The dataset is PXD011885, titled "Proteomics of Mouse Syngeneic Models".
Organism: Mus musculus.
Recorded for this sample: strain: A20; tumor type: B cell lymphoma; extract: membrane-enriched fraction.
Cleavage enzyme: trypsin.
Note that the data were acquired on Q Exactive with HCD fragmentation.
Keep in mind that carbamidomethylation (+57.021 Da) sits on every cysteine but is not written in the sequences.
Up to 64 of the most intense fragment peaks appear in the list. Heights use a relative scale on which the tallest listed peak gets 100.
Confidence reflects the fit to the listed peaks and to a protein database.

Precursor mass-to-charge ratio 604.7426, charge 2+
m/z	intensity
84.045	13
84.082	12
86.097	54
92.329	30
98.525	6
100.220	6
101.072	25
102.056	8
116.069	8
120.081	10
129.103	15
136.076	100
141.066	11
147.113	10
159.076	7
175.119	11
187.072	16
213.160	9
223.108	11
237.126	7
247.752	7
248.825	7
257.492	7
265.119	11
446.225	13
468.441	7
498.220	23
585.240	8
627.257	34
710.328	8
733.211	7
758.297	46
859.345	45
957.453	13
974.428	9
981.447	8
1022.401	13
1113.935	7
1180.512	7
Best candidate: GEYTMEYCR
Conf.: 0.99
Next best: -
Chemical formula: C50H73N13O18S2 | Bonds covered: 6 of 8 | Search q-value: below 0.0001
Fragment assignments:
  84.045 imm. E-H2O
  102.056 imm. E
  136.076 imm. Y
  159.076 a2
  175.119 y1
  187.072 b2
  265.119 YT internal
  498.220 y3
  627.257 y4
  758.297 y5
  859.345 y6
  1022.401 y7